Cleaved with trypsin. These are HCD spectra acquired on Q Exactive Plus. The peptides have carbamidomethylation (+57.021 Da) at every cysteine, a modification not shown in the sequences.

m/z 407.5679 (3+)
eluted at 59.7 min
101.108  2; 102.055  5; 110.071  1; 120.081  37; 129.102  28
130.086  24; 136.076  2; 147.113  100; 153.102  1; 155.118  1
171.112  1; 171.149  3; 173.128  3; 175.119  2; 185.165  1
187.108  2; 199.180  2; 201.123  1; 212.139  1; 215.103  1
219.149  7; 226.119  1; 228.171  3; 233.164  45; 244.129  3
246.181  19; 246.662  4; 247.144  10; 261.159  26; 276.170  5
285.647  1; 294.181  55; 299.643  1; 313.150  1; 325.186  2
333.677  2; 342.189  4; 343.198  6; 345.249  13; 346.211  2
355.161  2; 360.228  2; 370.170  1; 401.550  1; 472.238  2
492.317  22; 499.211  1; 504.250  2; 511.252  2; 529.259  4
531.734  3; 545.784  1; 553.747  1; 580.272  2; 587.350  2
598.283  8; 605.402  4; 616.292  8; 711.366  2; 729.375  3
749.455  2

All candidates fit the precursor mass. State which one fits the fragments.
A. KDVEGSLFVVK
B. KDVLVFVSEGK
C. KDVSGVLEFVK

Answer: A, KDVEGSLFVVK. Series b and y, matched ions: 14 for A, 4 for B and 4 for C.

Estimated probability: 99%
Annotation: 101.108 a1 | 102.055 imm. E | 120.081 imm. F | 129.102 y1-H2O | 130.086 y1-NH3 | 147.113 y1 | 173.128 y3++ | 187.108 int(DV-CO) | 201.123 int(SL) | 215.103 int(DV) | 219.149 int(FV-CO) | 226.119 b2-H2O | 228.171 y2-H2O | 233.164 int(LF-CO) | 244.129 b2 | 246.181 y2 | 246.662 y4++ | 247.144 int(FV) | 261.159 int(LF) | 299.643 b6-H2O++ | 325.186 b3-H2O | 343.198 b3 | 345.249 y3 | 346.211 int(FVV) | 360.228 int(LFV) | 472.238 b4 | 492.317 y4 | 511.252 b5-H2O | 529.259 b5 | 598.283 b6-H2O | 605.402 y5 | 616.292 b6 | 711.366 b7-H2O | 729.375 b7 | 749.455 y7